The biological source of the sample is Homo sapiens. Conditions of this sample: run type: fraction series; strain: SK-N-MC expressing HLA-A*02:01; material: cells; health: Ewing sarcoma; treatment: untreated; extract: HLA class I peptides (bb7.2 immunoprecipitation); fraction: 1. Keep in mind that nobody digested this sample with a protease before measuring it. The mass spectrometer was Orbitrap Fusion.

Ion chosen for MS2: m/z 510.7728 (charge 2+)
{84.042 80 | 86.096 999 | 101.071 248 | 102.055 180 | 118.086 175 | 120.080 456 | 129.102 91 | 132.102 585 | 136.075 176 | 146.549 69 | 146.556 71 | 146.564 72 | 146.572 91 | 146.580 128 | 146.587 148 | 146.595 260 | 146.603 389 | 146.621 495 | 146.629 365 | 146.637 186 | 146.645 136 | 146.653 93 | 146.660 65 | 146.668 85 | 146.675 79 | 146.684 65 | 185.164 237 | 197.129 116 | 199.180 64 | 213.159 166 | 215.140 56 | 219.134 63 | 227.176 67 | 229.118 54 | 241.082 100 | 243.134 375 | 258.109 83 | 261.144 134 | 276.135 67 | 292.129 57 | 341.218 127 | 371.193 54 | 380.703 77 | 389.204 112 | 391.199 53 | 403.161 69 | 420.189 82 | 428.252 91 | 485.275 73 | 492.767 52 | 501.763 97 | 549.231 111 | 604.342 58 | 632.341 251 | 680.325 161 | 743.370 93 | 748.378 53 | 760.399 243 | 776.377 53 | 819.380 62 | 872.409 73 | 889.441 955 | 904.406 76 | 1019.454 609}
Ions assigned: 132.102 (y1), 261.144 (y2), 389.204 (y3), 680.325 (y6), 213.159 (b2), 341.218 (b3), 428.252 (b4), 485.275 (b5), 632.341 (b6), 760.399 (b7), 889.441 (b8), 243.134 (y2-H2O), 371.193 (y3-H2O), 743.370 (b7-NH3), 872.409 (b8-NH3), 185.164 (a2), 604.342 (a6), 501.763 (p-H2O 2+), 258.109 (int QE), 276.135 (int FQ), 292.129 (int SGF), 420.189 (int QSGF), 86.096 (immonium L/I), 101.071 (immonium Q), 102.055 (immonium E), 120.080 (immonium F)
Suggested sequence: VLQSGFQEL, 99%
Mods: none | Monoisotopic mass: 1019.5288 Da | Intensity explained: 55% | Bond coverage: 7 of 8 | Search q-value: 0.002 | Protein: Lysophospholipid acyltransferase 5 (LPCAT3, Q6P1A2) | Species: Homo sapiens | Measured neutral mass: 1019.531 Da | Stretches of unproven order: V1-L2